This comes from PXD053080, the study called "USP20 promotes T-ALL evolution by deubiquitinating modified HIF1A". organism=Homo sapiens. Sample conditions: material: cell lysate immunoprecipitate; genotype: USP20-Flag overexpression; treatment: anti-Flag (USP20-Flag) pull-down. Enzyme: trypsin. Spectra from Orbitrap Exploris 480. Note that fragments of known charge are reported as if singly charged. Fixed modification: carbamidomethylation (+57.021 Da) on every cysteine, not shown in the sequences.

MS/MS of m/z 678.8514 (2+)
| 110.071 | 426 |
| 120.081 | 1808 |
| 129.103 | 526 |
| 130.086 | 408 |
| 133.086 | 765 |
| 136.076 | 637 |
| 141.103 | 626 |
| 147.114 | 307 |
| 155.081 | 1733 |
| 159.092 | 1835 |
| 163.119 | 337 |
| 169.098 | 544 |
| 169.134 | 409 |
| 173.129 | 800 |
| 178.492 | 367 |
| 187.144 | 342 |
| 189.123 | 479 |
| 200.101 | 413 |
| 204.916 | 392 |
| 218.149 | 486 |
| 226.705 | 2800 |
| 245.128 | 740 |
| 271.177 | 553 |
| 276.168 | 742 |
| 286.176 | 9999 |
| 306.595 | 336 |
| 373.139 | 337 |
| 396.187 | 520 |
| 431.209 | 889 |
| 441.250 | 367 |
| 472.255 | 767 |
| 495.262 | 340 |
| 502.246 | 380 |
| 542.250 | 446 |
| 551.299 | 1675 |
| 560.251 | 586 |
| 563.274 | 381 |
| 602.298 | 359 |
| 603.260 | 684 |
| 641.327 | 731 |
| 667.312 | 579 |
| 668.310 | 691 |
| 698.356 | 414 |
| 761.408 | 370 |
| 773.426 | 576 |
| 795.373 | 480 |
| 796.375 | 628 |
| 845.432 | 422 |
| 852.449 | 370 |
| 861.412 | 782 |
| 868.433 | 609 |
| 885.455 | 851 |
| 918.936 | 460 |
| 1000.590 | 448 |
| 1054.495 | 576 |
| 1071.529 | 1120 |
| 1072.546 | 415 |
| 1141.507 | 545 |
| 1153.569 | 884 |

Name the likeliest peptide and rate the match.
* AAGVNVEPFWPGL, 99%

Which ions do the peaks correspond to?
120.081: imm F; 155.081: internal PG; 159.092: imm W; 189.123: y(2); 200.101: b(3); 245.128: internal PF; 286.176: y(3); 396.187: b(5)-NH3; 431.209: internal PFW; 472.255: y(4); 495.262: b(6)-NH3; 560.251: internal EPFW; 641.327: b(7); 845.432: y(7); 868.433: b(9)-NH3; 885.455: b(9); 1054.495: b(10)-NH3; 1071.529: b(10)